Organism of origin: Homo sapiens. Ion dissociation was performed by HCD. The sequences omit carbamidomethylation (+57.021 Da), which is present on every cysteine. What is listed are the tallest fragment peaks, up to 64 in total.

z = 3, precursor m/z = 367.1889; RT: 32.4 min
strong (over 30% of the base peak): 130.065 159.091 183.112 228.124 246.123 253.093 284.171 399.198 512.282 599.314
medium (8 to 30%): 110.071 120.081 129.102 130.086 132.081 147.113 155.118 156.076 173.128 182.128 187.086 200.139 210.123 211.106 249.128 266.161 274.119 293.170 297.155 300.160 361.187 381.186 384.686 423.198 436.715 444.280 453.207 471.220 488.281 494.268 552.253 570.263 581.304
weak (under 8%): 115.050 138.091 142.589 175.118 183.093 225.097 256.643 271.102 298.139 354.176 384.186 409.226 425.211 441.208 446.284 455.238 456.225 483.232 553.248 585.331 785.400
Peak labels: 147.113 y1+ +K, 284.171 y2+ +H, 142.589 y2++, 399.198 y3+ +D, 512.282 y4+ +L, 256.643 y4++, 599.314 y5+ +S, 300.160 y5++, 785.400 y6+ +W, 436.715 y7++ +S, 129.102 y1-H2O+, 130.086 y1-NH3+, 266.161 y2-H2O+, 381.186 y3-H2O+, 494.268 y4-H2O+, 581.304 y5-H2O+, 384.686 y6-NH3++, 210.123 b2-H2O+, 211.106 b2-NH3+, 297.155 b3-H2O+, 298.139 b3-NH3+, 483.232 b4-H2O+, 570.263 b5-H2O+, 200.139 a2+, 361.187 precursor-H2O+++, 225.097 DH-CO internal, 246.123 SW-CO internal, 253.093 DH internal, 274.119 SW internal, 453.207 SLDH internal, 110.071 imm. H, 159.091 imm. W
Peptide call: QVSWSLDHK
Probability: 99%
Elemental formula: C49H74N14O15 | Calculated monoisotopic mass: 1098.5458 Da | Mass error: -0.9 ppm | Matched intensity: 59% | Backbone bonds with an ion: 7 of 8 | Protein: Translocon-associated protein subunit delta (SSR4, P51571) | Position in protein: 87-95 | Observed mass: 1098.545 Da